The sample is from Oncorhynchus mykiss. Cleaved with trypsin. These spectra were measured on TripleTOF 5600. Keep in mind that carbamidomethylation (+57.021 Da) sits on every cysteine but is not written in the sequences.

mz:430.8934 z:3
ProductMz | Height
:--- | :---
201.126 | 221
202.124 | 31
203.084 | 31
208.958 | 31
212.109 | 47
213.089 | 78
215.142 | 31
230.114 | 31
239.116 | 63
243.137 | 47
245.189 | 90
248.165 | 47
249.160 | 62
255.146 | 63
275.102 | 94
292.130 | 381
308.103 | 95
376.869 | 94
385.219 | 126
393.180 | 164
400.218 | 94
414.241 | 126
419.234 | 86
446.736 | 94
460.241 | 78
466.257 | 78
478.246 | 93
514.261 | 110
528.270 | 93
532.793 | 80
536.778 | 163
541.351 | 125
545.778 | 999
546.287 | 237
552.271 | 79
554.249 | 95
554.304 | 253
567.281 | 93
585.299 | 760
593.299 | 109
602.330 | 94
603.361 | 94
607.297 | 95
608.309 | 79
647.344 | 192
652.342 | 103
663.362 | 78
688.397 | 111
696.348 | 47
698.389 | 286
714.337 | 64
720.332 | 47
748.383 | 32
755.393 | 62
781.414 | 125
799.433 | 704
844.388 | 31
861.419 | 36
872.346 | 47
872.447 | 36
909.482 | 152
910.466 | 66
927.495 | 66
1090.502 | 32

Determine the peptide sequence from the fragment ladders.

The precursor's neutral mass is 1289.658 Da, given m/z 430.8934 and charge 3+.

y series, C-terminal end first, starting from the mass of water plus a proton (19.018):
y2 248.165: +229.147 = a gap, perhaps K + T
y3 385.219: +137.054 = H
y4 514.261: +129.042 = E
y5 585.299: +71.038 = A
y6 698.389: +113.090 = L/I
y7 799.433: +101.044 = T
y8 927.495: +128.062 = Q
End of the y ladder to MH+: 363.17 = unidentified residues

The b ladder begins at 1.007 (a proton) and is read from the N-terminus:
b2 201.126: +200.119 = a gap, perhaps L/I + S, or T + V
b(n) 593.299: +392.173 = unidentified residues

b 201.126 plus y 927.495 differs from the neutral mass plus two protons by 163.05 = Y

That gives <gap 200.119>YQTLAEH<gap 229.147>; these steps do not settle the rest. L stands for leucine or isoleucine, which have the same mass.

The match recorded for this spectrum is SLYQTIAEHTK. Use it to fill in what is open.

Gap 200.119 -> SL (200.116)
Gap 229.147 -> TK (229.143)
Peptide mass: 1289.662 Da (calculated).

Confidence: 99%
Peak assignments: y2+ +TK 248.165; y3+ +H 385.219; y4+ +E 514.261; y5+ +A 585.299; y6+ +I 698.389; y7+ +T 799.433; y7++ 400.218; y8+ +Q 927.495; y9++ +Y 545.778; y10++ +L 602.330; b2+ +SL 201.126; b5+ +YQT 593.299; y5-H2O+ 567.281; y7-H2O+ 781.414; y8-H2O+ 909.482; y8-NH3+ 910.466; y9-H2O++ 536.778; internal TI 215.142; internal QT 230.114; internal HT 239.116; internal YQ 292.130; internal YQT 393.180